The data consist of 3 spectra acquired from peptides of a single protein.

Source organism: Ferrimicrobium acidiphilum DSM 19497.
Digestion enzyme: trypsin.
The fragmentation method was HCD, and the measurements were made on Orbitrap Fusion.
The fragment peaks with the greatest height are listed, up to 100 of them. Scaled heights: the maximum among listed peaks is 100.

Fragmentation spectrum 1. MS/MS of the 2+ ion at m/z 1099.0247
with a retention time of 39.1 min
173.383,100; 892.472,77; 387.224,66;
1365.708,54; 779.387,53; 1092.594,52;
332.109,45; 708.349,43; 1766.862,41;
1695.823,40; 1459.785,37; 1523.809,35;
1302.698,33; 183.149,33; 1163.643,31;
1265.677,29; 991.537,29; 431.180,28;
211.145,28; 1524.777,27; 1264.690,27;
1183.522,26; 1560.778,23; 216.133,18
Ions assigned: y5 = 708.35 | y6 = 779.39 | y7 = 892.47 | y8 = 991.54 | y9 = 1092.59 | y10 = 1163.64 | y11 = 1264.69 | y12 = 1365.71 | y14 = 1523.81 | y16 = 1695.82 | y17 = 1766.86 | b3 = 332.11 | b4 = 431.18 | y14-CH4SO = 1459.79
Likeliest peptide: TDDVAGDGTTTATVLAWTM[Oxidation]VR
Match probability: 99%
Next best: -

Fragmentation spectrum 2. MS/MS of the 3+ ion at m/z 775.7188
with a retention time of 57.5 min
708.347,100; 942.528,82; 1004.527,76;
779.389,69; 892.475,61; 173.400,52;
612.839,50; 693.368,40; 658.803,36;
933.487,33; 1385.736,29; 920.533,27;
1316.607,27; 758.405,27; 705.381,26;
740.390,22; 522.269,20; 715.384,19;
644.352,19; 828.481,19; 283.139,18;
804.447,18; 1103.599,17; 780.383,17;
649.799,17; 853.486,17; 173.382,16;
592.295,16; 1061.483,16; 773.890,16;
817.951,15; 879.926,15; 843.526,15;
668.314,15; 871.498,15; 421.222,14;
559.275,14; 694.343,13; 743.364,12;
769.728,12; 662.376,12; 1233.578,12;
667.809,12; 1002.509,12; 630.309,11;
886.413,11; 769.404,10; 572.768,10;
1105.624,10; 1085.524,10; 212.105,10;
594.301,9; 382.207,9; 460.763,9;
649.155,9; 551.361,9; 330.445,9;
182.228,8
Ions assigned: y3 = 421.22 | y4 = 522.27 | y5 = 708.35 | y6 = 779.39 | y7 = 892.48 | y18(2+) = 933.49 | b5 = 559.28 | b6 = 630.31 | b11 = 1061.48 | b13 = 1233.58 | b14(2+) = 667.81 | b16(2+) = 773.89 | y5-CH4SO = 644.35 | y7-CH4SO = 828.48 | b12-H2O(2+) = 572.77 | b14-H2O = 1316.61 | b14-H2O(2+) = 658.80 | parent-H2O(3+) = 769.73 | b14(2+) iso1 = 668.31
Likeliest peptide: KTDDVAGDGTTTATVLAWTM[Oxidation]VR
Match probability: 99%
Next best: -

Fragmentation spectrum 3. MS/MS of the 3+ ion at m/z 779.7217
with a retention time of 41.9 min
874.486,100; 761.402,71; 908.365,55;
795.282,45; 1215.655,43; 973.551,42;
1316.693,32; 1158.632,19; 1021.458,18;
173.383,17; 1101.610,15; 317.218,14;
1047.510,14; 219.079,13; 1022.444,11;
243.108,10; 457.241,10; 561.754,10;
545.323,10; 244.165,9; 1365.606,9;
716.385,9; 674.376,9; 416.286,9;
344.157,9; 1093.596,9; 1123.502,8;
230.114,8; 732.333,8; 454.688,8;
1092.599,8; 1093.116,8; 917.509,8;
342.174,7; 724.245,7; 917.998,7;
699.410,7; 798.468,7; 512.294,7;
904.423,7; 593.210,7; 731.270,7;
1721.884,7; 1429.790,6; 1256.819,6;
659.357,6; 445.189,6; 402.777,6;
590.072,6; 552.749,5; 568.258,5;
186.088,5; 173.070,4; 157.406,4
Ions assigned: y3 = 317.22 | y4 = 416.29 | y5 = 545.32 | y6 = 674.38 | y7 = 761.40 | y8 = 874.49 | y9 = 973.55 | y10 = 1101.61 | y11 = 1158.63 | y12 = 1215.66 | y13 = 1316.69 | y14 = 1429.79 | b2 = 219.08 | b5 = 593.21 | b6 = 724.25 | b7 = 795.28 | b8 = 908.37 | b9 = 1021.46 | internal GQ = 186.09 | internal GGQ = 243.11 | internal GGQV = 342.17 | internal TGGQ = 344.16 | internal SEEV = 445.19
Likeliest peptide: AM[Oxidation]MQDMAILTGGQVISEEVGLK
Match probability: 95%
Next best: -

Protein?
Chaperonin GroEL (groL2, A0A0D8FWT3).

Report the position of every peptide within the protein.
KTDDVAGDGTTTATVLAWTMVR (79-100), TDDVAGDGTTTATVLAWTMVR (80-100), AMMQDMAILTGGQVISEEVGLK (285-306).

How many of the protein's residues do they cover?
Coverage 8% (44/541 residues).